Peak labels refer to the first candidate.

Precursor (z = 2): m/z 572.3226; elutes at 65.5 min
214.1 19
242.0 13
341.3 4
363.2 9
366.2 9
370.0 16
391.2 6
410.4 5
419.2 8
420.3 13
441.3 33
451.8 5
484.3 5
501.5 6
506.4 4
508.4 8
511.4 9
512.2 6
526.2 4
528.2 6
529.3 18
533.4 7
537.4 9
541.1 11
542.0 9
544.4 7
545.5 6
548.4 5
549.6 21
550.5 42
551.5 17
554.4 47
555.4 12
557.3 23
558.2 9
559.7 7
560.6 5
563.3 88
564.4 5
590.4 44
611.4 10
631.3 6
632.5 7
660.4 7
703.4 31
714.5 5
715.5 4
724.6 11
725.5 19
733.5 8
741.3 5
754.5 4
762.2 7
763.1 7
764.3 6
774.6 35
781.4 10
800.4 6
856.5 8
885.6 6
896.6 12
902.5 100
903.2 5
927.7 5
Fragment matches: y3 +SEK at 363.2; y4 +G at 420.3; y5 +L at 533.4; y6 +G at 590.4; y7 +L at 703.4; y8 +A at 774.6; y9 +Q at 902.5; y9^2+ at 451.8; y10^2+ +L at 508.4; b2 +[+57.0215]-AL at 242.0; b4 +QA at 441.3; b5 +L at 554.4; b6 +G at 611.4; b8 +LG at 781.4; y9-17 at 885.6; b5-17 at 537.4; a2 at 214.1; parent-18^2+ at 563.3; b5 iso1 at 555.4
Putative peptide: [+57.0215]-ALQALGLGSEK (high)
Elemental formula: C49H86N14O17 | Calculated mass: 1142.6295 Da | Error: +1.0 ppm | Backbone bonds with an ion: 8 of 10 | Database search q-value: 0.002 | Observed mass: 1142.631 Da

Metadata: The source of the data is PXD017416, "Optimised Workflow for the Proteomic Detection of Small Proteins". The sample originates from Bacillus subtilis subsp. subtilis str. 168. Sample details: strain: 168 trp+; material: cells; extract: Lys-C digest; method: LTQ Orbitrap Elite, CID. Dissociation method: CID. Fragment tolerance: 0.5 m/z.